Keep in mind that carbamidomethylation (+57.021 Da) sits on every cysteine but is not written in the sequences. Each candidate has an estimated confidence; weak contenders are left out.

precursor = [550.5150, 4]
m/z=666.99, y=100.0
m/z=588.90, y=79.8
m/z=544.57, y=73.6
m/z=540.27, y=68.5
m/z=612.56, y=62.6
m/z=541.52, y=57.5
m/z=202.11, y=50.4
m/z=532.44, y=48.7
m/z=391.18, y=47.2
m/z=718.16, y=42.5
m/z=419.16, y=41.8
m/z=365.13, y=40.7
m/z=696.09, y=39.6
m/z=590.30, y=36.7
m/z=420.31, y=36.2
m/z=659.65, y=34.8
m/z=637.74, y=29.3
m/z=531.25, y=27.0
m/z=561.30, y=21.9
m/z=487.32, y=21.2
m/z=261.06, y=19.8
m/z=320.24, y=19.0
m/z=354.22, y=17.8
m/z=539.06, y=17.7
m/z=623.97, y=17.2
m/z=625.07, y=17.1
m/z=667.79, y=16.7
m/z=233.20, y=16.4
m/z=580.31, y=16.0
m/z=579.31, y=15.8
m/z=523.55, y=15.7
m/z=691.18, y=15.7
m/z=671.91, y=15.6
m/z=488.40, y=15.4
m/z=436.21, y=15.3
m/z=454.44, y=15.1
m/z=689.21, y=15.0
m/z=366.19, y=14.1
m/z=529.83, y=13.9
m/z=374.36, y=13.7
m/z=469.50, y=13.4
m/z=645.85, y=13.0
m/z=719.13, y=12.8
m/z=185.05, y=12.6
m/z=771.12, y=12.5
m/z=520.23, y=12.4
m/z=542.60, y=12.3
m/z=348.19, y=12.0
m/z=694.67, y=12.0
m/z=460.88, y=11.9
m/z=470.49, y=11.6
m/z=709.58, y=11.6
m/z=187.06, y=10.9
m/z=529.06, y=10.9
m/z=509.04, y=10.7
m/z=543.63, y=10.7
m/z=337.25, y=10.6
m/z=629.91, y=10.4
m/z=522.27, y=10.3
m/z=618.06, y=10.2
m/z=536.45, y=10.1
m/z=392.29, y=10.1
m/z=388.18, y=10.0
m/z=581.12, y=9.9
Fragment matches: 185.05: b2-17 | 202.11: b2 | 365.13: b3 | 366.19: b3+i | 374.36: y3 | 436.21: b4 | 529.06: y9^2 | 588.90: y15^3 | 590.30: y5 | 612.56: y16^3 | 666.99: y17^3 | 691.18: y6
Putative IDs: {"SNYALWSAHLNHNTSEAQR": "secure, 99%"}
Error: +2.5 ppm
Matched intensity: 29%
Observed mass: 2198.031 Da
Order taken from the database: S1-N2, L5-L10, N11-N13, S15-E16, A17-R19

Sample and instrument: Sample organism: Cutibacterium granulosum DSM 20700. Cleavage enzyme: trypsin. Spectra from Orbitrap Fusion Lumos, fragmentation method CID. Fragment masses are of low resolution, good to about 0.5 m/z.